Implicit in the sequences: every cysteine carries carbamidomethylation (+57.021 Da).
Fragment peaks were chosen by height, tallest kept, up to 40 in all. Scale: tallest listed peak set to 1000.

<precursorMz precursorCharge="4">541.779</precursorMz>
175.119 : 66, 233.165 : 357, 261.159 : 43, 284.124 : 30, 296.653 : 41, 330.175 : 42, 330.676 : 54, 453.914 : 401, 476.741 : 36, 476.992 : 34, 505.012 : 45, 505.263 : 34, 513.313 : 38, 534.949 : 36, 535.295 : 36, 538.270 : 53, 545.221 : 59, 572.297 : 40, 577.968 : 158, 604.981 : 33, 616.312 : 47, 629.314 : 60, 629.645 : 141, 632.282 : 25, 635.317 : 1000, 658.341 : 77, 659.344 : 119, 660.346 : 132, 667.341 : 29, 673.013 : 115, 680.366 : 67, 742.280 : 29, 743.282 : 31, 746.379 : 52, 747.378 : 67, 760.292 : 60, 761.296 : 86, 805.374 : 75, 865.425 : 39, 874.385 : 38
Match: FIGDEKDKRPGSLETCRR, 0.99
Modifications: only the fixed ones; Monoisotopic mass: 2163.0855 Da; Explained intensity: 65%; From protein: CWF19-like protein 2 (CWF19L2, Q2TBE0); Residues: 332-349; Taxon: Homo sapiens; Residues the ladder does not order: G3-D4, K6-D7, K8-R9, P10-E14, T15-R17
Matched peaks: 635.317 = y16 3+ | 453.914 = y11 3+ | 233.165 = a2 | 577.968 = y14 3+ | 673.013 = y17 3+ | 805.374 = b7 | 680.366 = y11 2+ | 175.119 = y1 | 538.270 = y9 2+ | 505.012 = y17 4+ | 261.159 = b2 | 296.653 = y4 2+ | 476.741 = y16 4+ | 534.949 = y13 3+ | 505.263 = y17 4+ 13C | 476.992 = y16 4+ 13C

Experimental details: Material from Homo sapiens was analysed. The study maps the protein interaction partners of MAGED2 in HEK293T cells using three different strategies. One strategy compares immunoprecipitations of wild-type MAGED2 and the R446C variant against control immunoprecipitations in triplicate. The sample: strain: HEK293T; material: cells. The protease here was trypsin. MS/MS fragmentation: HCD.